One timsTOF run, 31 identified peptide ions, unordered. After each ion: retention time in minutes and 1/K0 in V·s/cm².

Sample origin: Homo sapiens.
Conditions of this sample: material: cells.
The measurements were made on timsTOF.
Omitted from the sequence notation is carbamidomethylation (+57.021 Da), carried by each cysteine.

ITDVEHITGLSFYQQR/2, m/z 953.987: 53.6 min, 1/K0 1.162
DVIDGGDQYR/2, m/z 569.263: 19.8 min, 1/K0 0.889
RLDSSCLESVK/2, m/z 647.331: 19.6 min, 1/K0 0.988
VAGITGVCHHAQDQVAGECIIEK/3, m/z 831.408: 31.6 min, 1/K0 1.011
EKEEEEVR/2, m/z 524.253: 6.7 min, 1/K0 0.869
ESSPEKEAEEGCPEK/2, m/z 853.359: 7.7 min, 1/K0 1.053
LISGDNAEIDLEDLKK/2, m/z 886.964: 46.3 min, 1/K0 1.136
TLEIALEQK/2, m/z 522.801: 37.7 min, 1/K0 0.874
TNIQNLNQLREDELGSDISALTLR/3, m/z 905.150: 69.8 min, 1/K0 1.149
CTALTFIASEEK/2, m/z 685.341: 49.0 min, 1/K0 0.982
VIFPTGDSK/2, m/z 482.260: 28.3 min, 1/K0 0.834
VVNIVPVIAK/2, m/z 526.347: 52.0 min, 1/K0 0.874
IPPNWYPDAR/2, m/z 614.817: 39.4 min, 1/K0 0.921
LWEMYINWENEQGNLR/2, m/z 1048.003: 76.0 min, 1/K0 1.190
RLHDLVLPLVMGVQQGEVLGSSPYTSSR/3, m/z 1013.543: 74.2 min, 1/K0 1.079
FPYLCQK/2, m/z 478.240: 34.5 min, 1/K0 0.840
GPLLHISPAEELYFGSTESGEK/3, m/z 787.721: 62.5 min, 1/K0 0.949
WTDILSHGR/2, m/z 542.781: 29.0 min, 1/K0 0.902
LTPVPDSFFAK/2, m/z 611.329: 57.0 min, 1/K0 0.927
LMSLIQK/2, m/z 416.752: 34.2 min, 1/K0 0.780
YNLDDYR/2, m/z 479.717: 24.4 min, 1/K0 0.847
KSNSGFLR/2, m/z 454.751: 10.0 min, 1/K0 0.804
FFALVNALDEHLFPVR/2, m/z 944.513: 84.2 min, 1/K0 1.274
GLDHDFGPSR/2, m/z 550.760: 16.3 min, 1/K0 0.879
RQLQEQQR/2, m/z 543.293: 5.8 min, 1/K0 0.853
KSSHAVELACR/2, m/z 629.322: 7.4 min, 1/K0 0.943
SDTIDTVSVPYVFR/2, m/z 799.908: 66.3 min, 1/K0 1.050
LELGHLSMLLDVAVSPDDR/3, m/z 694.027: 80.4 min, 1/K0 0.922
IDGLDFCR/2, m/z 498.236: 40.5 min, 1/K0 0.837
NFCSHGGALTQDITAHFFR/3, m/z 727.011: 55.9 min, 1/K0 1.009
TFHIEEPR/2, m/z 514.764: 21.5 min, 1/K0 0.857